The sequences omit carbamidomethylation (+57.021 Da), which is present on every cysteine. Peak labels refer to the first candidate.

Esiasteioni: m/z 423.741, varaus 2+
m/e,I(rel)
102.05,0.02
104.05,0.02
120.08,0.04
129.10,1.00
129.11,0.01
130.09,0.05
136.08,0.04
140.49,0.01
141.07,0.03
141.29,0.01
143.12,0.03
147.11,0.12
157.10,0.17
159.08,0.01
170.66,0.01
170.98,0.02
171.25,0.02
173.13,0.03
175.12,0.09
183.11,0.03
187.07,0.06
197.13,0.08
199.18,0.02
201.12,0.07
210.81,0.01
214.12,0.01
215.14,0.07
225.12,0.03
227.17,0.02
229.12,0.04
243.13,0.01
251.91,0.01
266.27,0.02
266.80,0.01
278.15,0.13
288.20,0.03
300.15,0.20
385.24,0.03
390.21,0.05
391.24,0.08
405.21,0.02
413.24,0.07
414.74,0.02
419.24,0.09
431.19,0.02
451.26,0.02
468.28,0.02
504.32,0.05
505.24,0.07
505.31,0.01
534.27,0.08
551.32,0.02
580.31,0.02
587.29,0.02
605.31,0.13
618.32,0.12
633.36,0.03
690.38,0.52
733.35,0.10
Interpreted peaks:
y1: 147.11
y2: 278.15
y3: 391.24
y4: 504.32
y5: 633.36
y6: 690.38
b2: 157.10
b3: 214.12
y1-NH3: 130.09
b6-H2O: 551.32
a2: 129.10
precursor-H2O 2+: 414.74
internal-GE-CO: 159.08
internal-GE: 187.07
internal-LL-CO: 199.18
internal-EL-CO: 215.14
internal-EL-H2O: 225.12
internal-LL: 227.17
internal-EL: 243.13
internal-GEL: 300.15
internal-GELL: 413.24
Imm-E: 102.05
Imm-M: 104.05
Possible sequences: {"GVGELLMK": "99%"}
Mods: none | Formula: C37H67N9O11S | Intensity explained: 66% | Bond coverage: 6 of 7 | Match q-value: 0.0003 | Precursor neutral mass: 845.467 Da | Residues the ladder does not order: G1-V2

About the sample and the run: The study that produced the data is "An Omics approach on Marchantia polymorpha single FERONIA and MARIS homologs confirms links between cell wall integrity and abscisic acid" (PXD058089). Taxon: Marchantia polymorpha. Sample details: run type: fraction series; material: thallus with rhizoids; pooled conditions: Tak-1, Tak-2, Mpfer-1, Mpmri-1; extract: strong cation exchange fractionation; fraction: SCX fraction 6. Protease for the digest: trypsin. Instrument used: Q Exactive Plus. Fragmentation used: HCD.